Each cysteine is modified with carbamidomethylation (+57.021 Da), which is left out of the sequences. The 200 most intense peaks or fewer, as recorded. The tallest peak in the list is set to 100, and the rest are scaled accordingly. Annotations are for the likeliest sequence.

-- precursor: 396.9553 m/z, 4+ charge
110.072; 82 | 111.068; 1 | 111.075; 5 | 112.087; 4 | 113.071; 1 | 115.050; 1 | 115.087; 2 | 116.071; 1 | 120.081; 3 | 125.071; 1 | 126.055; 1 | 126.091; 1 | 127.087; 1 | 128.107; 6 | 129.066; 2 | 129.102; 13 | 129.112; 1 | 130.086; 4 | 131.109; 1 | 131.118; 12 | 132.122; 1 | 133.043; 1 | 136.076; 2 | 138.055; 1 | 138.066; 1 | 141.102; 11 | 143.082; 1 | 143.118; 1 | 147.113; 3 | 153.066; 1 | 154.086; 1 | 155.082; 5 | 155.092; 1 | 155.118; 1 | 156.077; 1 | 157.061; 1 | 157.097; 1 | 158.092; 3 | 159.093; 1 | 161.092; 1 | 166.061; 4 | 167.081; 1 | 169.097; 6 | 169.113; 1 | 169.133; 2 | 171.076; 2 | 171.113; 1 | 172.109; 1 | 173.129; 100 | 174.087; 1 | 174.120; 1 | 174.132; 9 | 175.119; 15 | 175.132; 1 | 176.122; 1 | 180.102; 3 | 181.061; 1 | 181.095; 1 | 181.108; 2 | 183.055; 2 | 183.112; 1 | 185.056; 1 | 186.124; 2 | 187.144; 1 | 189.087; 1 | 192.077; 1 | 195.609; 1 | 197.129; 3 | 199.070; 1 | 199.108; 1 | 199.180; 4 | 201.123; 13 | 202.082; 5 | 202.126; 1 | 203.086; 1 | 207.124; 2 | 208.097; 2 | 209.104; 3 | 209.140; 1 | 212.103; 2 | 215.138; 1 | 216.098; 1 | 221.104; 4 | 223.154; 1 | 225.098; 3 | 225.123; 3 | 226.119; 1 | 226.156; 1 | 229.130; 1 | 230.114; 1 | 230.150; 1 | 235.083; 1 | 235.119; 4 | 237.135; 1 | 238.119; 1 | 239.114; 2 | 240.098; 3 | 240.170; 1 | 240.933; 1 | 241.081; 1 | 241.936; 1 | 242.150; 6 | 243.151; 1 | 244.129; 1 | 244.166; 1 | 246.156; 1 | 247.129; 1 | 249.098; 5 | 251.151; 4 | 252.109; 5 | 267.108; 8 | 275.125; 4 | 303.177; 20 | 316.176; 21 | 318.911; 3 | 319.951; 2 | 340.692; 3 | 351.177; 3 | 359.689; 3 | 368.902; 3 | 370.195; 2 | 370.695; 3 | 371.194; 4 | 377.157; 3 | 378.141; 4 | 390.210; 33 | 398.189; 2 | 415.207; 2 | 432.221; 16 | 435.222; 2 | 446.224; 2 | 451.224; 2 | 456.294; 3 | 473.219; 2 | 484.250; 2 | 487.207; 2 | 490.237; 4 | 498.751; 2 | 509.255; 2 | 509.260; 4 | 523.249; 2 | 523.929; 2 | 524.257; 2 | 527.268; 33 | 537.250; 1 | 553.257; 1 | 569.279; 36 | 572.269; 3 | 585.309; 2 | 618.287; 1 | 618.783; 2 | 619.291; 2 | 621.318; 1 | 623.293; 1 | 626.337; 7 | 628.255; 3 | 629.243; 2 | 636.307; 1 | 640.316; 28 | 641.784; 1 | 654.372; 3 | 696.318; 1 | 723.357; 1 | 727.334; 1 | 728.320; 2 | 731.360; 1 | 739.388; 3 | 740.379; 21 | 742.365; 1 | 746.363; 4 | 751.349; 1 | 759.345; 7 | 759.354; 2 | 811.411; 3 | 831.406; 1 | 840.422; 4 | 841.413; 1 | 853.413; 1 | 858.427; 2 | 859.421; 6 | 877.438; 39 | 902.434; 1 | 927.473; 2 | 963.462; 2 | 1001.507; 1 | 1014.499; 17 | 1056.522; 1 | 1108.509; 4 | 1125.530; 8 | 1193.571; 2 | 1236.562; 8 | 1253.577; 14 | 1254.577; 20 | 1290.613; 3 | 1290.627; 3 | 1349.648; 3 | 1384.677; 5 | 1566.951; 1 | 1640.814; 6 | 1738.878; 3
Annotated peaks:
110.072,imm(H)
111.075,imm(H) M+1
112.087,imm(R-NH3)
129.066,internal GA
129.112,imm(R)
158.092,y1-NH3
173.129,a2
174.132,a2 M+1
175.119,y1
176.122,y1 M+1
183.112,b2-H2O
195.609,y4++
201.123,b2
202.126,b2 M+1
209.140,internal VH-CO
216.098,internal SGA
225.098,internal HS
229.130,y2-NH3
237.135,internal VH
239.114,internal EH-CO
242.150,internal LQ
243.151,internal LQ M+1
246.156,y2
247.129,internal HH-CO
249.098,internal EH-H2O
252.109,internal HN
267.108,internal EH
275.125,internal HH
303.177,y3
351.177,internal HNV
370.695,y7++
371.194,internal LQE
390.210,y4
498.751,y9-H2O++
509.260,y5-H2O
527.268,y5
572.269,y10++
626.337,y6
636.307,y11++
723.357,y7-NH3
740.379,y7
859.421,y8-H2O
877.438,y8
1014.499,y9
1125.530,y10-H2O
1253.577,y11-H2O
1254.577,y11-NH3
1384.677,y12
Peptide matches: {"SLLQEHHNVHSGAR": "99%"}
Modifications: none
Chemical formula: C66H105N25O21
Calculated mass: 1583.7917 Da
Matched intensity: 56%
Observed mass: 1583.792 Da
Residues the ladder does not order: S1-L2

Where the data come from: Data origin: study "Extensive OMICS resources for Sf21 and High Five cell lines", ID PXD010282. Species in the dataset: Spodoptera frugiperda and Trichoplusia ni. Sample details: strain: Sf21; material: cells; extract: tryptic peptides, high pH reversed-phase prefractionated; method: MaxQuant Andromeda peak list, HCD FTMS. Digestion protease: trypsin. Fragments with a clear isotope pattern were recalculated as singly charged ions.